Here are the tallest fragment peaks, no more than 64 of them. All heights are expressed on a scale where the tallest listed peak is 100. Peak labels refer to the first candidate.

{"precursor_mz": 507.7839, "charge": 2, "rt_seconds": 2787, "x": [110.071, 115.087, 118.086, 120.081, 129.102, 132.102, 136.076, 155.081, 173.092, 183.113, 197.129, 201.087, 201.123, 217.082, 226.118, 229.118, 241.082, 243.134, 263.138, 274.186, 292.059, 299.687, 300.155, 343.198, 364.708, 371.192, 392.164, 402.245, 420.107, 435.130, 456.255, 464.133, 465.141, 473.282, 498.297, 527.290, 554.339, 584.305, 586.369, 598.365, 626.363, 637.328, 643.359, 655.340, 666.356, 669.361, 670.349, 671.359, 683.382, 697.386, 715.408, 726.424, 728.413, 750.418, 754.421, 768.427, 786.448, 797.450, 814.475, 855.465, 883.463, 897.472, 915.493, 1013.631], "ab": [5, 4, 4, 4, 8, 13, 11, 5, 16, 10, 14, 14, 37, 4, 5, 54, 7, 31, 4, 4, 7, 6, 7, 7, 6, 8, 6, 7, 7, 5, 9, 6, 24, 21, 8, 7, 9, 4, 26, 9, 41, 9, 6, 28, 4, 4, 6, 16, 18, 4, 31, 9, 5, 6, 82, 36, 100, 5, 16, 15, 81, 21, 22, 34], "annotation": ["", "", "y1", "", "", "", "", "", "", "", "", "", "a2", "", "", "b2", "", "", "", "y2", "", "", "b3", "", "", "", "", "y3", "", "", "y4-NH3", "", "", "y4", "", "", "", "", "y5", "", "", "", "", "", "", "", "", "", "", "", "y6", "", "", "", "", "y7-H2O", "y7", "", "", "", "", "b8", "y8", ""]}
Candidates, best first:
#1 VEAELAQRV (99%)
Modifications: none; Theoretical neutral mass: 1013.5506 Da; Mass error: +2.6 ppm; Cleavages seen: 8 of 8; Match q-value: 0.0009; Protein's organism: Homo sapiens; Neutral mass: 1013.553 Da
Probable second peptide in the scan: AEVRAVQEI (2+, m/z 507.78): y1 132.102, b2 201.087, b5 527.290, b6 626.363, b7 754.421, y7 814.475, b8 883.463

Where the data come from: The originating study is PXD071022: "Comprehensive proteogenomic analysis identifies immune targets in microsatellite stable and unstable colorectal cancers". Sample source (organism): Homo sapiens. The sample: material: primary tumor tissue (large intestine); clinical group: mucinous adenocarcinoma; extract: HLA class I peptides (W6/32 immunoprecipitation). Which protease was used? None; the peptides were measured undigested. Spectra were acquired on Orbitrap Ascend.